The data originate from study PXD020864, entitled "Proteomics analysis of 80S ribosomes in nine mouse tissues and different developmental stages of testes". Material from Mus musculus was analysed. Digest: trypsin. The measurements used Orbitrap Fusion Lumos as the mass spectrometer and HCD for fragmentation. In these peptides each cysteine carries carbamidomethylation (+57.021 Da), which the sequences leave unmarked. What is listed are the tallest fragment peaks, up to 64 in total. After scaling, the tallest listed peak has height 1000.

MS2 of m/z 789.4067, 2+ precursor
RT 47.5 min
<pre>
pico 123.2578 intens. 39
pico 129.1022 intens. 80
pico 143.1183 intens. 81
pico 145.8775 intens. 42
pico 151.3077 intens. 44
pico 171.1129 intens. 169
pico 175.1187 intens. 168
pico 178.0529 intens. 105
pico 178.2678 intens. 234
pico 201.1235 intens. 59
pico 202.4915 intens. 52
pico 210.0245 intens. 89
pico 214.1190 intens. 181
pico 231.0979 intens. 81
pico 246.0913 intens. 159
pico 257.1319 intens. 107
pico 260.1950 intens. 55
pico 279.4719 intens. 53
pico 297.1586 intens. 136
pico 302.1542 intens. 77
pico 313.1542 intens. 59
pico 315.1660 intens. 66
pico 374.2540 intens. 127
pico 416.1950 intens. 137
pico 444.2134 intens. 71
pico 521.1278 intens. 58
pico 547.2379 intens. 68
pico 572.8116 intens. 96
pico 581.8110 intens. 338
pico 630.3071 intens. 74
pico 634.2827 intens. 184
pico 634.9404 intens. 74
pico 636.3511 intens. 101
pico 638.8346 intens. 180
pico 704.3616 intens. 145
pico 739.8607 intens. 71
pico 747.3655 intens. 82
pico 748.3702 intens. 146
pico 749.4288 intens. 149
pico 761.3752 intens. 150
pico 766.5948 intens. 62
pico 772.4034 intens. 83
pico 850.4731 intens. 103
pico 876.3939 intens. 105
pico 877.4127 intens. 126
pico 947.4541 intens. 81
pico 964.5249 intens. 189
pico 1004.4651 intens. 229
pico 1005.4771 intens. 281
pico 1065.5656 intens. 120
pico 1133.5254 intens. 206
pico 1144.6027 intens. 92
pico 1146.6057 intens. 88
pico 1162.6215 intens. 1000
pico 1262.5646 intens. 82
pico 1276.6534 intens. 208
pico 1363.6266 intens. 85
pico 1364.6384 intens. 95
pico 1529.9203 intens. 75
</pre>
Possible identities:
#1 VAMNPTNTIFDAKR: 99%
Molecular formula: C68H112N20O21S | Error: -2.7 ppm | Matched intensity: 49% | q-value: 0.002 | Observed mass: 1576.799 Da | Termini: one end was not made by the enzyme | Residues the ladder does not order: F10-D11, A12-K13
Annotation: y10 1162.6215; y10++ 581.8110; y11 1276.6534; y8 964.5249; y11++ 638.8346; b2 171.1129; y1 175.1187; int. MN 246.0913; y6 749.4288; y12++ 704.3616; b4 416.1950; y3 374.2540; y9 1065.5656; y7 850.4731; y5 636.3511; y10-H2O++ 572.8116; y10-H2O 1144.6027; a2 143.1183; b3 302.1542; y13++ 739.8607; int. DAK 315.1660